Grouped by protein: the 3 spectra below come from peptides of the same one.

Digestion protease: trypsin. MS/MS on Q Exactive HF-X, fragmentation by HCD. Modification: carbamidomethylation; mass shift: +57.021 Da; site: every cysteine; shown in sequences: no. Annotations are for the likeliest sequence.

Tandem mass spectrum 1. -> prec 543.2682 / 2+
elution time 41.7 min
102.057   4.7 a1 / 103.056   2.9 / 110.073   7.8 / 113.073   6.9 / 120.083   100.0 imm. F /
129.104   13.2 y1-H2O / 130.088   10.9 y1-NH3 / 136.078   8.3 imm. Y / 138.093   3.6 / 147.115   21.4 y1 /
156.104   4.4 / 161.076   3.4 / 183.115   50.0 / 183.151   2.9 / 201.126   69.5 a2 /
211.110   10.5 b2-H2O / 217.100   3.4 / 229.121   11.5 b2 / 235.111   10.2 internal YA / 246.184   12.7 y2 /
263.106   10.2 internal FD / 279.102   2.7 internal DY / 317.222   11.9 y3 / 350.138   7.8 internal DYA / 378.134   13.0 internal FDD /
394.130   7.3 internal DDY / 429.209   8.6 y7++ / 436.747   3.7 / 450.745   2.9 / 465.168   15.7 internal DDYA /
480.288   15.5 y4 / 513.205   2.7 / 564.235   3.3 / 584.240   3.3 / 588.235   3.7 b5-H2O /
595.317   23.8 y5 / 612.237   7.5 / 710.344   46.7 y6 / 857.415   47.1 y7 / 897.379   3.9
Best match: EVFDDYAVK
P(correct): 0.99

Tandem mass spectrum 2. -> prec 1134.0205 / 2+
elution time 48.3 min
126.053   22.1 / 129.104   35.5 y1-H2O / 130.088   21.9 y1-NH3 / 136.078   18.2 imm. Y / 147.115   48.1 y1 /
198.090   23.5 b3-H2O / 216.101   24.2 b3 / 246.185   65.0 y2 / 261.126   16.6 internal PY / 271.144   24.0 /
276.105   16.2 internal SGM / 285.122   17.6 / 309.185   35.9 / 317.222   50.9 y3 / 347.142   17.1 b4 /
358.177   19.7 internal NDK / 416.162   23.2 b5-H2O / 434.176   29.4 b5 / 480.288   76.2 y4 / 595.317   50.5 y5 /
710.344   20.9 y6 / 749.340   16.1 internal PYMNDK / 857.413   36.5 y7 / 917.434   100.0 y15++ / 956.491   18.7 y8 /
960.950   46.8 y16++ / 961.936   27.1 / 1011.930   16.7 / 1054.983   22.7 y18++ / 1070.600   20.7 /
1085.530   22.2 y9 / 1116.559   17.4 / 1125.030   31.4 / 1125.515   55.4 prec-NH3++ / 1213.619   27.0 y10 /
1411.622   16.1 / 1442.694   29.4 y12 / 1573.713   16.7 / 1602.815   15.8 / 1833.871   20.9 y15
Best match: ASGMSPYMNDKEVFDDYAVK
P(correct): 0.99

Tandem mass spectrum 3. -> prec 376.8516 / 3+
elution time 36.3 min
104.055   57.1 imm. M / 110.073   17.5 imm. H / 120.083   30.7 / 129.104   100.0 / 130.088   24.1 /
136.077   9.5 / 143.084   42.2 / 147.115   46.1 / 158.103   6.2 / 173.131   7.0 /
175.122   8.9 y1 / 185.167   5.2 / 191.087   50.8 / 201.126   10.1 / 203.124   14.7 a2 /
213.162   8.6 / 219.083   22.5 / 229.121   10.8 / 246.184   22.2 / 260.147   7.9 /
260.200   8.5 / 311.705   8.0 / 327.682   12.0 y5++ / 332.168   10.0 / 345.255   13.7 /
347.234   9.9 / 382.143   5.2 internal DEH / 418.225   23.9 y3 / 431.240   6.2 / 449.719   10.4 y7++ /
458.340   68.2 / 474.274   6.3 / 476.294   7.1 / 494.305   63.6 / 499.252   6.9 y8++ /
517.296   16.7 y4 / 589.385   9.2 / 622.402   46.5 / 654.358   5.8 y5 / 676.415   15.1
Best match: MVDEHVGWR
P(correct): 0.99

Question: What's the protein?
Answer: Tyrosine decarboxylase (tdc, A0AAW9K3Z8, Carnobacterium maltaromaticum).

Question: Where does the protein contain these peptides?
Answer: MVDEHVGWR (34-42), ASGMSPYMNDKEVFDDYAVK (584-603), EVFDDYAVK (595-603).

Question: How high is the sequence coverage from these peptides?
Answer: 29 of 618 amino acid residues (5%).